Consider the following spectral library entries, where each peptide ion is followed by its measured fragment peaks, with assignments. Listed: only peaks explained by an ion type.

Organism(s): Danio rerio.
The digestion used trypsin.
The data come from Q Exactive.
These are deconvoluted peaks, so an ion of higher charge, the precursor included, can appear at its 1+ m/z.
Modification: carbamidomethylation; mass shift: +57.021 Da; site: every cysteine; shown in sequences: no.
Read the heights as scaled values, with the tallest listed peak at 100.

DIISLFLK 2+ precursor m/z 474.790
120.081/9 <immonium F>
129.102/8 <y1-H2O>
130.086/2 <y1-NH3>
147.112/11 <y1>
201.123/100 <a2>
211.107/1 <b2-H2O>
229.118/17 <b2>
233.165/2 <int LF-CO>
260.197/9 <y2>
261.160/2 <int LF>
314.207/4 <a3>
348.191/11 <int SLF>
407.265/8 <y3>
461.277/5 <int ISLF>
520.351/3 <y4>
607.380/20 <y5>
720.465/33 <y6>
Match probability: 99%

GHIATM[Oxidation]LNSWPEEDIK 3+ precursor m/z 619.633
102.055/7 <immonium E>
110.072/14 <immonium H>
129.102/18 <y1-H2O>
130.086/13 <y1-NH3>
147.113/27 <y1>
159.092/58 <immonium W>
195.088/34 <b2>
199.107/10 <int PE-CO>
200.139/15 <int LN-CO>
227.103/9 <int PE>
228.133/11 <int LN>
260.197/18 <y2>
308.172/16 <b3>
314.149/6 <b6²⁺>
356.145/5 <int PEE>
379.210/6 <b4>
471.172/39 <int PEED>
504.268/6 <y4>
584.256/8 <int PEEDI>
609.283/18 <b6-H2O>
627.289/16 <b6>
712.348/4 <y6-H2O>
730.361/100 <y6>
740.376/7 <b7>
854.418/5 <b8>
916.433/5 <y7>
923.433/4 <b9-H2O>
1003.468/5 <y8>
Match probability: 99%

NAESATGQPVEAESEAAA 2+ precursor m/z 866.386
101.072/26 <immonium Q>
102.055/58 <immonium E>
143.082/71 <y2-H2O>
158.093/26 <a2>
161.092/34 <y2>
169.060/19 <b2-NH3>
186.088/100 <b2>
270.107/38 <int AES-H2O>
287.134/20 <a3>
288.118/72 <int AES>
315.129/65 <b3>
326.171/37 <int PVE>
358.171/25 <int ATGQ>
384.150/14 <b4-H2O>
397.209/34 <int PVEA>
402.160/18 <b4>
417.161/22 <int EAES>
445.204/16 <a5>
455.188/43 <b5-H2O>
473.197/29 <b5>
526.250/63 <int PVEAE>
556.236/30 <b6-H2O>
557.226/14 <b6-NH3>
574.247/19 <b6>
648.291/15 <y7>
741.316/34 <b8-H2O>
742.314/50 <b8-NH3>
759.332/87 <b8>
955.436/19 <b10>
973.438/32 <y10>
1084.471/16 <b11>
1155.526/15 <b12>
Match probability: 99%

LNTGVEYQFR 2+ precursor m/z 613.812
101.071/7 <immonium Q>
102.055/9 <immonium E>
120.081/10 <immonium F>
136.076/23 <immonium Y>
141.066/4 <int TG-H2O>
158.092/4 <y1-NH3>
159.076/6 <int TG>
175.119/21 <y1>
200.140/8 <a2>
211.107/22 <b2-NH3>
216.098/12 <int NT>
228.134/49 <b2>
240.134/6 <int TGV-H2O>
255.108/5 <int NTG-H2O>
258.145/5 <int TGV>
273.120/6 <int NTG>
292.129/4 <int YQ>
305.161/4 <y2-NH3>
322.187/9 <y2>
329.181/8 <b3>
368.192/4 <b4-H2O>
369.177/6 <b4-NH3>
387.186/4 <int TGVE>
450.246/12 <y3>
491.240/8 <y8-H2O²⁺>
724.333/8 <y5-H2O>
742.351/100 <y5>
841.418/31 <y6>
898.440/73 <y7>
999.488/80 <y8>
1095.519/15 <y9-H2O>
1096.507/6 <y9-NH3>
1113.524/17 <y9>
Match probability: 99%